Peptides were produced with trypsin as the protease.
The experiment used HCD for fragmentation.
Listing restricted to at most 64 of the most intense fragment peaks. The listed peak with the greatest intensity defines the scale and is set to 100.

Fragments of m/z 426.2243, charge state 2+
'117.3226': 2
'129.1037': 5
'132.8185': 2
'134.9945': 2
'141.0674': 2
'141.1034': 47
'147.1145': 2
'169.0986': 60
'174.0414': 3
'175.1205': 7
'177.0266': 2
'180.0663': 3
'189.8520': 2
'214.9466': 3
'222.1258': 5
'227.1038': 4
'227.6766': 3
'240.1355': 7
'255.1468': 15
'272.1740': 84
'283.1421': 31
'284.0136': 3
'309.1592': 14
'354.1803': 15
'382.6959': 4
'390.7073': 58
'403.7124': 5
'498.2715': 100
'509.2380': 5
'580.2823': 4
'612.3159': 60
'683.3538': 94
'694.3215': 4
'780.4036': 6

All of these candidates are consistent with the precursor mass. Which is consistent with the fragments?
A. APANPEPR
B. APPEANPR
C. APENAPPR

APANPEPR, option A. Series b and y, matched ions: 11 for A, 7 for B and 7 for C.

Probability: 0.99
Interpreted peaks:
  175.1205 y1+
  272.1740 y2+
  498.2715 y4+
  612.3159 y5+
  683.3538 y6+
  780.4036 y7+
  390.7073 y7++
  169.0986 b2+
  240.1355 b3+
  354.1803 b4+
  580.2823 b6+
  255.1468 y2-NH3+
  222.1258 b3-H2O+
  141.1034 a2+
  227.1038 int(PE)
  283.1421 int(PAN)
  509.2380 int(PANPE)